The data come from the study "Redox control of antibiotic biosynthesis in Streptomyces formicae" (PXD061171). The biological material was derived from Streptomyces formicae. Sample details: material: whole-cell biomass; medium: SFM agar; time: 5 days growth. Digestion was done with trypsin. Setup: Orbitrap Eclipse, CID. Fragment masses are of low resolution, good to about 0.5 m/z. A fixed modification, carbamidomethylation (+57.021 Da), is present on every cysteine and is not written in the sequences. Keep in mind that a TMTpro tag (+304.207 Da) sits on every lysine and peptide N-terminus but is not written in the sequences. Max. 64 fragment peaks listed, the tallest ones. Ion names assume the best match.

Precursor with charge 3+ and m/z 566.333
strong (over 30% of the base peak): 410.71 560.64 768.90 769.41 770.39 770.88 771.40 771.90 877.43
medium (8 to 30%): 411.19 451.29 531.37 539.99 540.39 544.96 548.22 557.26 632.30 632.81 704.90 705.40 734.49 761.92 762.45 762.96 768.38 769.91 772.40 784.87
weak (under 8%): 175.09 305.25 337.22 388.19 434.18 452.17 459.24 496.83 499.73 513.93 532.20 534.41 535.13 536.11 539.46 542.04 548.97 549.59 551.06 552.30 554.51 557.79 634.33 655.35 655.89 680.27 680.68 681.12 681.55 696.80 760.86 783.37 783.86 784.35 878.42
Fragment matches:
y1 +R 175.09
y3 +VN 388.19
y4^2 +K 410.71
y6^2 +GD 496.83
y9^2 +SLA 632.30
b1 +E 434.18
b3 +SL 634.33
b4 +A 705.40
b5 +G 762.45
b6 +D 877.43
b7^2 +K 655.35
b8^2 +V 704.90
b9^2 +N 761.92
p-H2O^3 560.64
b6 13C 878.42
Top hit: ESLAGDKVNR (99%)
PTMs: only the fixed ones | Formula: C60[13C]14H127N17[15N]4O23 | Intensity explained: 23% | Backbone bonds with an ion: 8 of 9 | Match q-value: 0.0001